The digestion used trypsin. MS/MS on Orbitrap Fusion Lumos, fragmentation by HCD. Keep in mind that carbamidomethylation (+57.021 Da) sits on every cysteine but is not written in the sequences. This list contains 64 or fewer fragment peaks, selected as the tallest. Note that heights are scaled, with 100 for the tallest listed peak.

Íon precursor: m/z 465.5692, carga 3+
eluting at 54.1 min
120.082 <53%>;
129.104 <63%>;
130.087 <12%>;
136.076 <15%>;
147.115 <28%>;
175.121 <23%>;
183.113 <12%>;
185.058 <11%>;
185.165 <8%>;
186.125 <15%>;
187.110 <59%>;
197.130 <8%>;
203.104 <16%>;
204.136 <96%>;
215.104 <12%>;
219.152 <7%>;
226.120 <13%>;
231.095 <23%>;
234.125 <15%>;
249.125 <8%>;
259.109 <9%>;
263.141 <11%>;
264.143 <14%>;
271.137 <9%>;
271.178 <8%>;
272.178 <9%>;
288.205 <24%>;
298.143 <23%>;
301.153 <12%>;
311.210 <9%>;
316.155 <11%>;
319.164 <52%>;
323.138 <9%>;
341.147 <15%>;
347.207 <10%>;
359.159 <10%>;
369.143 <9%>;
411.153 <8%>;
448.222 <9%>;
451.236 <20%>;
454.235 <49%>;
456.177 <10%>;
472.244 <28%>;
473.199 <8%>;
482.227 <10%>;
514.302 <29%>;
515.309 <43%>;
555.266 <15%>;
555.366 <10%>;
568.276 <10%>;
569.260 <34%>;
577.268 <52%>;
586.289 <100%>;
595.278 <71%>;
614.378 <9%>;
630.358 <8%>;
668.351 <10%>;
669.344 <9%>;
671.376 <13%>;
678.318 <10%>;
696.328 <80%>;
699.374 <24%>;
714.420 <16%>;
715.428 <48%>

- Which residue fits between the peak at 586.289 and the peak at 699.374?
  The two peaks differ by 113.085; this matches leucine or isoleucine (L/I), residue mass 113.084.

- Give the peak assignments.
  {"120.082": "F immonium", "129.104": "y1-H2O", "130.087": "y1-NH3", "147.115": "y1", "186.125": "y2-H2O", "187.110": "y2-NH3", "204.136": "y2", "298.143": "y5^2", "301.153": "y3-H2O", "319.164": "y3", "341.147": "b3-H2O", "359.159": "b3", "448.222": "y4-H2O", "454.235": "b4-H2O", "472.244": "b4", "568.276": "b5-H2O", "569.260": "b5-NH3", "577.268": "y5-H2O", "586.289": "b5", "595.278": "y5", "671.376": "a6", "678.318": "y6-H2O", "696.328": "y6", "699.374": "b6"}

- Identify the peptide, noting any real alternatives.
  {"DDKLNITEFDGK": "99%"}

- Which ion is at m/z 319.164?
  m/z 319.164: y3, the last 3 residues (DGK), charge 1+.

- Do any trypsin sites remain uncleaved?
  Yes; the enzyme missed 1, after K3.

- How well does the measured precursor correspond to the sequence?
  Referenced to the computed m/z of 465.5648, the error is +9.5 ppm.

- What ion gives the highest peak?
  m/z 586.289 is identified as b5, representing the first 5 residues (DDKLN), charge 1+.